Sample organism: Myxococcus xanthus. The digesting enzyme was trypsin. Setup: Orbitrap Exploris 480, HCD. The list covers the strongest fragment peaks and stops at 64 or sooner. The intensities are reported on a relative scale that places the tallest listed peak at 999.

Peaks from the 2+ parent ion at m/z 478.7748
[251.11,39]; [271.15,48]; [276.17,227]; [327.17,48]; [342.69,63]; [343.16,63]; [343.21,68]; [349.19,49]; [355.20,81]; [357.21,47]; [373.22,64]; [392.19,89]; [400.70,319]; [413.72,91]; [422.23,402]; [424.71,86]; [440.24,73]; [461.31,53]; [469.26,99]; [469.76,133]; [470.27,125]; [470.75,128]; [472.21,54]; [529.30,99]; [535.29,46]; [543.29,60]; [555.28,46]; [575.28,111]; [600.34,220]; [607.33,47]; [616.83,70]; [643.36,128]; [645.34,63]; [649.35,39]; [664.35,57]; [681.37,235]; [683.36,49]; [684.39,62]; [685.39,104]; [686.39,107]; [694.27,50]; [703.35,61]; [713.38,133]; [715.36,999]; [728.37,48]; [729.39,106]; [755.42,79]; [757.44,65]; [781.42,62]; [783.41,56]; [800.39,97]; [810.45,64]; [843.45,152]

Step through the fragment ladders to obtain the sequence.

The precursor is at m/z 478.7748, its charge is 2+, and its neutral mass is 955.535 Da.

The y series is read from the C-terminus and starts from water plus a proton (19.018):
y? 373.22: +354.20 = an unread stretch
y? 529.30: +156.08 = a mass that would fit G + V
y? 600.34: +71.04 = A
y? 715.36: +115.02 = D
y? 843.45: +128.09 = K
Beyond the last y ion, up to the whole peptide (MH+): 113.09 = L/I

b ladder as read from the N-terminus, with a proton (1.007) as the base:
b? 357.21: +356.20 = an unread stretch
b? 713.38: +356.17 = an unread stretch
b? 810.45: +97.07 = P
MH+ less water exceeds the last b ion by 128.08, corresponding to K

Across the two ladders, b 713.38 to the complement of y 373.22: 129.05 = E

That gives LKDA<156.08>EPK; these steps do not settle the rest. Leu and Ile weigh the same, so both are written L.

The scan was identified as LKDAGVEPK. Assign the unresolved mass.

156.08 Da is GV, whose residues add up to 156.090.
Its calculated mass is 955.534 Da, and the precursor gives 955.535.

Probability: 0.99
Peak assignments: y7 715.36 | y8^2 422.23 | y6 600.34 | y8 843.45 | b7 713.38 | p-NH3^2 470.27 | a7 685.39 | y5 529.30 | y8-NH3^2 413.72 | y3-H2O 355.20 | y3 373.22 | b8 810.45 | int DAGV 343.16 | b3 357.21